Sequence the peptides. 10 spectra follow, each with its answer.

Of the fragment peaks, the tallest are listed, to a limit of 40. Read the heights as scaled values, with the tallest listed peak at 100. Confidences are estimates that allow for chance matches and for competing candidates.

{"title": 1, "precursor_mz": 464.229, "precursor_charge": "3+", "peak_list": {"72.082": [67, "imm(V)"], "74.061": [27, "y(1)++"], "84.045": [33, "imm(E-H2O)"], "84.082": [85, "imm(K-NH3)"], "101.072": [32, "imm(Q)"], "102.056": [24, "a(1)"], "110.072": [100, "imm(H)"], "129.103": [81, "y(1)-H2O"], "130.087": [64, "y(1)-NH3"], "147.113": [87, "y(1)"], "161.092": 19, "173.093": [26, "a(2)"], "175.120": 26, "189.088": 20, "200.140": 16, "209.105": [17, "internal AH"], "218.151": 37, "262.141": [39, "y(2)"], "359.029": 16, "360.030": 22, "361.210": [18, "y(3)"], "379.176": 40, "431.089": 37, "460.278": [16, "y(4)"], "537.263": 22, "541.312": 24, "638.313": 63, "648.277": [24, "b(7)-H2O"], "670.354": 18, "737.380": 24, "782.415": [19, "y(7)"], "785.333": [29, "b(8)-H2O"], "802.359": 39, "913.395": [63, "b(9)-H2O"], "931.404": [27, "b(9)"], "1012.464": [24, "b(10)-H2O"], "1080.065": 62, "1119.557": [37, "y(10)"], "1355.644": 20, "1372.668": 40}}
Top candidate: EAAHEAGHQVVDK
Assignment confidence: 99%
Mods: none
Bond coverage: 6 of 12
From protein: Molybdenum cofactor biosynthesis protein B (moaB, A0A7H8UJ15)
Species: Enterobacter cloacae

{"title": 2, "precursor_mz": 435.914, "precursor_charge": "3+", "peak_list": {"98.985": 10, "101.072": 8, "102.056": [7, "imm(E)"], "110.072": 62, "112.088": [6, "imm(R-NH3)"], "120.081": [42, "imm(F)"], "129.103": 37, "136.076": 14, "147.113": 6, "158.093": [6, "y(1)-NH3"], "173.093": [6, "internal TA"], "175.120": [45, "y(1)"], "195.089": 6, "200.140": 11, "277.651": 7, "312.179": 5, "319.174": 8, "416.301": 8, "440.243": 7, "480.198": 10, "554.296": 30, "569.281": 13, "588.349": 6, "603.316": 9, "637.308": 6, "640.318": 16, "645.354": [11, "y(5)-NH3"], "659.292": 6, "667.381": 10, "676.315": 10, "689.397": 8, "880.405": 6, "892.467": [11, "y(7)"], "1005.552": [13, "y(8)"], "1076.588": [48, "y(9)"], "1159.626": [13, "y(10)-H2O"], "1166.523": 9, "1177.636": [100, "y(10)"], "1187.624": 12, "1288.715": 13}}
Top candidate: KTALTEFSRPR
Assignment confidence: 99%
Mods: none
Bond coverage: 5 of 10
From protein: DNA gyrase subunit A (gyrA, A0A7H8UF28)
Species: Enterobacter cloacae

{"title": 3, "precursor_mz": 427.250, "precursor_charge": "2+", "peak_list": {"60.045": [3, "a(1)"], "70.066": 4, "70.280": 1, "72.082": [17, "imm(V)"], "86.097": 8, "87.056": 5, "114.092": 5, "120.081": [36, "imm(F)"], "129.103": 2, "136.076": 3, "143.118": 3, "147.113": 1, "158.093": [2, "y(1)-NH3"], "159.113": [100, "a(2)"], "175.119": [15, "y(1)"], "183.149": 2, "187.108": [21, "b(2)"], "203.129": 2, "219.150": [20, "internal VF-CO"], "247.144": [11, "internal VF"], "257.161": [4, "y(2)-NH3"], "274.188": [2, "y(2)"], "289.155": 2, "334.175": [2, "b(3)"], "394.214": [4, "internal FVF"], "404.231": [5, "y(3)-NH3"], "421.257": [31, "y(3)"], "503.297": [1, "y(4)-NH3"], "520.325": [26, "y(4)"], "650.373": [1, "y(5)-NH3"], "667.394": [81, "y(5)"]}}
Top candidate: SVFVFVR
Assignment confidence: 98%
Mods: none
Bond coverage: 5 of 6

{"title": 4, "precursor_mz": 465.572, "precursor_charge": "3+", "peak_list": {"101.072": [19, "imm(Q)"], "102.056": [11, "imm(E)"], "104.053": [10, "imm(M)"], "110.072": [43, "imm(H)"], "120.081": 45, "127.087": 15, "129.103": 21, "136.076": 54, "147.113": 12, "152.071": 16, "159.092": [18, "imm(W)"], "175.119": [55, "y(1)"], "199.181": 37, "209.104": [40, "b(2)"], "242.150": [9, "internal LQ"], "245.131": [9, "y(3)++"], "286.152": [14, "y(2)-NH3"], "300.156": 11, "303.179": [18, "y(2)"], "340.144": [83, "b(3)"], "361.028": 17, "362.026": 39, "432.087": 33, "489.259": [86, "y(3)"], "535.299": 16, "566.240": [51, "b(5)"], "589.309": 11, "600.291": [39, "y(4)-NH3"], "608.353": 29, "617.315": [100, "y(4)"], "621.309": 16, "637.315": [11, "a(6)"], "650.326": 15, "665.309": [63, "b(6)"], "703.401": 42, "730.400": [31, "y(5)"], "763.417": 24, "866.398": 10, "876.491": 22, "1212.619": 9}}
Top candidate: AHMPEVLQWQR
Assignment confidence: 99%
Mods: none
Bond coverage: 8 of 10

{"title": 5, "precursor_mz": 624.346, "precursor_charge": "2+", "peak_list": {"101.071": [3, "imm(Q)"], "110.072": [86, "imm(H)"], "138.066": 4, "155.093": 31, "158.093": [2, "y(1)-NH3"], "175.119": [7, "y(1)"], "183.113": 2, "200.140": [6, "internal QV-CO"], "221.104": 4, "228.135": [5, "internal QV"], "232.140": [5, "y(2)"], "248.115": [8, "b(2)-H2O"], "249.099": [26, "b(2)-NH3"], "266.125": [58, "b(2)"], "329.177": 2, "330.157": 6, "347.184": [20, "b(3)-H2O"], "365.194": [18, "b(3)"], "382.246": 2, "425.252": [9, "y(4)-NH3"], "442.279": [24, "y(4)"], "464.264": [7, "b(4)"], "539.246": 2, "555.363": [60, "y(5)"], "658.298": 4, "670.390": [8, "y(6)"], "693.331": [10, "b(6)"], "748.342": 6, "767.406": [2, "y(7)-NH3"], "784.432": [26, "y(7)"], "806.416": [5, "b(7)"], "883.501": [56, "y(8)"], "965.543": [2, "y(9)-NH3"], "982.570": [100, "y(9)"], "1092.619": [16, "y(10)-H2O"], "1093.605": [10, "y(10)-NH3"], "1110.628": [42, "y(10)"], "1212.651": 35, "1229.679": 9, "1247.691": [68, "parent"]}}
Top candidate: HQVVNDLPLGR
Assignment confidence: 99%
Mods: none
Bond coverage: 9 of 10

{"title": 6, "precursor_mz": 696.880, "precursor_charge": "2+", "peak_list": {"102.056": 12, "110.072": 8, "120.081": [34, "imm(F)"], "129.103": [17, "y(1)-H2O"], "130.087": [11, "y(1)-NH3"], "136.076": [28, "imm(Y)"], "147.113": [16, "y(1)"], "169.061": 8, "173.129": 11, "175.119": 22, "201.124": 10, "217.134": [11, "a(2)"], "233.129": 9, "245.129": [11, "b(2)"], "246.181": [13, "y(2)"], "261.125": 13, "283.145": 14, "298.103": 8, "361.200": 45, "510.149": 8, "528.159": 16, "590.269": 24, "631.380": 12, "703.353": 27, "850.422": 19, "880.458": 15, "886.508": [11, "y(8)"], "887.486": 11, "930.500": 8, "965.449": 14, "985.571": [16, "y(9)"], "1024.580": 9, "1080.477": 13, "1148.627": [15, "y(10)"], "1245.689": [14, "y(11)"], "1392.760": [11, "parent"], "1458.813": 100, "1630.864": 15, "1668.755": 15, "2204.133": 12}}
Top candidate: FPYVNANIIDVK
Assignment confidence: 99%
Mods: none
Bond coverage: 6 of 11

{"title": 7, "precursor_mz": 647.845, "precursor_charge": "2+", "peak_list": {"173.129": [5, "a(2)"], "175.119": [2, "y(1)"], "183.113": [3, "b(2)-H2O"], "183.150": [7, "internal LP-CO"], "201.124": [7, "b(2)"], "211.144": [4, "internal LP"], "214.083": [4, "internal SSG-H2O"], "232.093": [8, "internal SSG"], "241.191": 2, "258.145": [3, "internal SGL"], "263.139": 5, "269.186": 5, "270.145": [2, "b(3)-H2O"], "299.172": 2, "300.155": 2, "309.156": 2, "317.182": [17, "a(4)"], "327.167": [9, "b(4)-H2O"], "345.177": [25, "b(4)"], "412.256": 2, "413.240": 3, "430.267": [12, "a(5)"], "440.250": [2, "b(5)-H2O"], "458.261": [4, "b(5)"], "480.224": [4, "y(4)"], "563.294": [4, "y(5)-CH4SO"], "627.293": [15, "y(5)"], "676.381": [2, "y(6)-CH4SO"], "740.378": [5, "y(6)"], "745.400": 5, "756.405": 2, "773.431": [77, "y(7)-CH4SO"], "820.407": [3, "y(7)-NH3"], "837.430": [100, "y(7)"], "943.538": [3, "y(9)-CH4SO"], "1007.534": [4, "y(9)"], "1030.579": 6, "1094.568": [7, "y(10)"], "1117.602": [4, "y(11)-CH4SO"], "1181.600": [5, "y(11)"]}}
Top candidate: ISSGLPIFAM(ox)SR
Assignment confidence: 99%
Mods: oxidation on M10
Bond coverage: 9 of 11

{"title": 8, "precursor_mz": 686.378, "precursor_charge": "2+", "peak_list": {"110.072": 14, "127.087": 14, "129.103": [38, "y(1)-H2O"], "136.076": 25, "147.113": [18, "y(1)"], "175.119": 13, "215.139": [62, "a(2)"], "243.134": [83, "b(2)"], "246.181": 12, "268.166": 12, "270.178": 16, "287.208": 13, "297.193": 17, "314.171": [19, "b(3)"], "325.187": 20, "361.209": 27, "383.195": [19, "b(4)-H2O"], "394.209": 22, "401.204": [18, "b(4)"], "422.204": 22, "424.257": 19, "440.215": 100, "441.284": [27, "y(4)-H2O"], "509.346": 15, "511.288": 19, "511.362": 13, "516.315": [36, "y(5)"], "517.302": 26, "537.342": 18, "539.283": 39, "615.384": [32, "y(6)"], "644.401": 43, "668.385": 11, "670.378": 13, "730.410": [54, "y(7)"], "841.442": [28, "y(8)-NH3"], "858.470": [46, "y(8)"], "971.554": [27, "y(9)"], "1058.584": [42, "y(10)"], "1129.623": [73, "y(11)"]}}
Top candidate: IEASLQDVGAQIK
Assignment confidence: 99%
Mods: none
Bond coverage: 8 of 12
From protein: ATPase RavA (ravA, A0A7H8UB54)
Species: Enterobacter cloacae

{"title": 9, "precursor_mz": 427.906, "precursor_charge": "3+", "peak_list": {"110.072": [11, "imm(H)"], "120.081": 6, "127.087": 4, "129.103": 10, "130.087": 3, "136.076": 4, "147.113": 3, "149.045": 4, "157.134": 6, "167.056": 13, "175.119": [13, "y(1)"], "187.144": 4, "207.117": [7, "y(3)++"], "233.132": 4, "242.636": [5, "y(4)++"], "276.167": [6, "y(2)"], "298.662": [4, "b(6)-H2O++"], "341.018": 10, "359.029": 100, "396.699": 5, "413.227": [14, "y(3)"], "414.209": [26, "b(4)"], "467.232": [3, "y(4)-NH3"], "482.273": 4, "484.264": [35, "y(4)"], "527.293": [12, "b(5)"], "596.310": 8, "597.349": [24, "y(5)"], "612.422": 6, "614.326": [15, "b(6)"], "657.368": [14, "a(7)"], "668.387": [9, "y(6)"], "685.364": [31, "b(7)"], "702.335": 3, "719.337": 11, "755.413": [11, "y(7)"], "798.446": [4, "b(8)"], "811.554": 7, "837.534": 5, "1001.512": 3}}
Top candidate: RAGEISALAHTR
Assignment confidence: 99%
Mods: none
Bond coverage: 8 of 11

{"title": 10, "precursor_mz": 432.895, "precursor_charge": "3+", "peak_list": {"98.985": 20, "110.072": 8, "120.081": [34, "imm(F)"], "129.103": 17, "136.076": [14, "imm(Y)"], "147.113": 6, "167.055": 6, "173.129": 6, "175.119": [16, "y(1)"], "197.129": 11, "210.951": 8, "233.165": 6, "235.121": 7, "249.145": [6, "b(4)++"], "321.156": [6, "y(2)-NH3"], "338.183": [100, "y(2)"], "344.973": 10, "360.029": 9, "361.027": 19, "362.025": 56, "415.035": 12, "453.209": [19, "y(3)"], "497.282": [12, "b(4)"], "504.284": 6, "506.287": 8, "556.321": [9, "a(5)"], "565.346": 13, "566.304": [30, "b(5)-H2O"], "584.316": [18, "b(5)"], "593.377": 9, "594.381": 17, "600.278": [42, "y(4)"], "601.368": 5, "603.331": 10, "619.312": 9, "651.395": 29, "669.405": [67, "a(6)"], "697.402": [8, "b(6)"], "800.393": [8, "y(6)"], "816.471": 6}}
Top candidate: RKPDSIFDYR
Assignment confidence: 99%
Mods: none
Bond coverage: 6 of 9
From protein: Thymidylate synthase (thyA, A0A4Q4A3E1)
Species: Enterobacter cloacae

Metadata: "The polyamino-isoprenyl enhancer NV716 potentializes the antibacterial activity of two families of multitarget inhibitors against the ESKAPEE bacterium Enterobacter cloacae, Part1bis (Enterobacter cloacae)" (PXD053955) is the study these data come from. The specimen is from Enterobacter cloacae. The proteins had been digested by trypsin. Instrument used: Q Exactive Plus. Processing: isotope clusters collapsed and converted to charge 1; other peaks left as measured.